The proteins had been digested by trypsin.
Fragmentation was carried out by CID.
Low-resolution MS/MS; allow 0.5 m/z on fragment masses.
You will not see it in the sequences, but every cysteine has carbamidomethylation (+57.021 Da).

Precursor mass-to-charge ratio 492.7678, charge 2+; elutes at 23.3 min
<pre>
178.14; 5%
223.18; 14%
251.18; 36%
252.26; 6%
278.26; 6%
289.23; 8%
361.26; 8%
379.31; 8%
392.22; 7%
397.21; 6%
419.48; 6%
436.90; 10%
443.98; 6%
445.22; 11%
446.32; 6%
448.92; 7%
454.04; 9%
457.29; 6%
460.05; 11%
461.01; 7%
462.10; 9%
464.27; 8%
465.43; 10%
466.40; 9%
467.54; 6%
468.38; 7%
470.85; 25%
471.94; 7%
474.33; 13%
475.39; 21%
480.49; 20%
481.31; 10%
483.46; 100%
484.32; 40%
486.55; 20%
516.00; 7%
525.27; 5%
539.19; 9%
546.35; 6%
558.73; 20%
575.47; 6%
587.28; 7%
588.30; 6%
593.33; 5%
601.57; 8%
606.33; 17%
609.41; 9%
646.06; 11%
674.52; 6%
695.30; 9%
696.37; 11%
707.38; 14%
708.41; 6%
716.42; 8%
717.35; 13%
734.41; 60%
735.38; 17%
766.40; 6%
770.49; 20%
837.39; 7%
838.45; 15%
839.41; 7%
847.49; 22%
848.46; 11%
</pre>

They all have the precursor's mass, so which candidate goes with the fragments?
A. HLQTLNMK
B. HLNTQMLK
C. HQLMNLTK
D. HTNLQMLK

A fits best. The number of matched b and y ions is 12 for A, 6 for B, 7 for C and 4 for D.

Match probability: 99%
Annotation: {"a2": 223.18, "b2": 251.18, "y2": 278.26, "b3-H2O": 361.26, "b3": 379.31, "y3": 392.22, "prec-H2O^2+": 483.46, "b5-H2O": 575.47, "b5": 593.33, "y5": 606.33, "b6": 707.38, "b6 M+1": 708.41, "y6-H2O": 716.42, "y6-NH3": 717.35, "y6": 734.41, "y6 M+1": 735.38, "b7": 838.45, "b7 M+1": 839.41, "y7": 847.49, "y7 M+1": 848.46}